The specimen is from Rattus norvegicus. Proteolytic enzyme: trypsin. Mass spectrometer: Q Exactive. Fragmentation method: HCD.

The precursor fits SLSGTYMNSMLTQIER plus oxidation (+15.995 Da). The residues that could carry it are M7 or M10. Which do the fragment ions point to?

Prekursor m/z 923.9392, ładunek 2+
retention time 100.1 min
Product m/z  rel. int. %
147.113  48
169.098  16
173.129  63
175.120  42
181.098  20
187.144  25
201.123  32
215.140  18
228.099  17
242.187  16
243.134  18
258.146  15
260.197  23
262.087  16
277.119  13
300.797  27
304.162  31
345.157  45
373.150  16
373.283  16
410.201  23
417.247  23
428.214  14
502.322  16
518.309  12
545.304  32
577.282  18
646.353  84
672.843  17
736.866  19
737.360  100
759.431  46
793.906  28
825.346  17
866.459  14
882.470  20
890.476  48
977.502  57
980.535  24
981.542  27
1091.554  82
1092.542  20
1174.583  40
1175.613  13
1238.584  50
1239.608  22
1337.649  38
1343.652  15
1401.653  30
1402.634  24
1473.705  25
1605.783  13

The residue carrying it is M7: SLSGTYM[Oxidation]NSMLTQIER. There is a fit between y7 at 890.476, y8 at 977.502 and y9 at 1091.554 and M7, and none between y7 at 890.476, y8 at 977.502 and y9 at 1091.554 and M10.

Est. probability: 99%
Fragment assignments:
173.129 → a2
175.120 → y1
187.144 → int LT-CO
201.123 → b2
215.140 → int LT
243.134 → int IE
258.146 → int LSG
262.087 → int M[Oxidation]N
304.162 → y2
417.247 → y3
428.214 → b5-H2O
545.304 → y4
646.353 → y5
759.431 → y6
890.476 → y7
977.502 → y8
1091.554 → y9
1174.583 → y10-CH4SO
1238.584 → y10
1337.649 → y11-CH4SO
1401.653 → y11
Apparently also in the isolation window: VVYRPEHVSFEELLK [z=2] - y1 147.113, y2 260.197, y3 373.283, y4 502.322, b4 518.309, b8 980.535